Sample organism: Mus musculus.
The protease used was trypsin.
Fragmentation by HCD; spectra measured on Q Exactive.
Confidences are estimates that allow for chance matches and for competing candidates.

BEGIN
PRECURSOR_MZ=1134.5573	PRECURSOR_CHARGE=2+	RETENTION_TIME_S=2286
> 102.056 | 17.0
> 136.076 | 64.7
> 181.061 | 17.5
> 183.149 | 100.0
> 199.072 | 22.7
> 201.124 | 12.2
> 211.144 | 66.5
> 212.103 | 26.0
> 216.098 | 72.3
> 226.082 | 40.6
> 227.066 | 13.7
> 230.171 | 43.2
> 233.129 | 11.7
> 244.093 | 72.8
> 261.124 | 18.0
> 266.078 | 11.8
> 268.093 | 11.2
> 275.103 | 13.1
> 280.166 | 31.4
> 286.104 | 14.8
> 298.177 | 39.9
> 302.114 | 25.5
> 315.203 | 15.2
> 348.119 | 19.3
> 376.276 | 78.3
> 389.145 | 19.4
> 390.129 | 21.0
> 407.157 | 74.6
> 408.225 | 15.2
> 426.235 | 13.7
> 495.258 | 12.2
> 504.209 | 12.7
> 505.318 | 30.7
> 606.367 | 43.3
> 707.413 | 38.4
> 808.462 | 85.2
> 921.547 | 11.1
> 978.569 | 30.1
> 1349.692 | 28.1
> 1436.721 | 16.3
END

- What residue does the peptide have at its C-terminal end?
  Lysine (K)

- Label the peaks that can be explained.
  y1	376.276
y2	505.318
y3	606.367
y4	707.413
y5	808.462
y6	921.547
y7	978.569
y10	1349.692
y11	1436.721
b2	244.093
b3	407.157
b4	504.209
b2-H2O	226.082
b2-NH3	227.066
b3-H2O	389.145
b3-NH3	390.129
a2	216.098
int. PL-CO	183.149
int. LS	201.124
int. PL	211.144
int. PN	212.103
int. YP-CO	233.129
int. YP	261.124
int. PLS-H2O	280.166
int. PLS	298.177
int. PLSQ	426.235
immonium E	102.056
immonium Y	136.076
whole tag	230.171

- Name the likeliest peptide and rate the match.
  NEYPLSQSPNC[Carbamidomethyl]GITTTEK[TMT6plex]
Confidence: 99%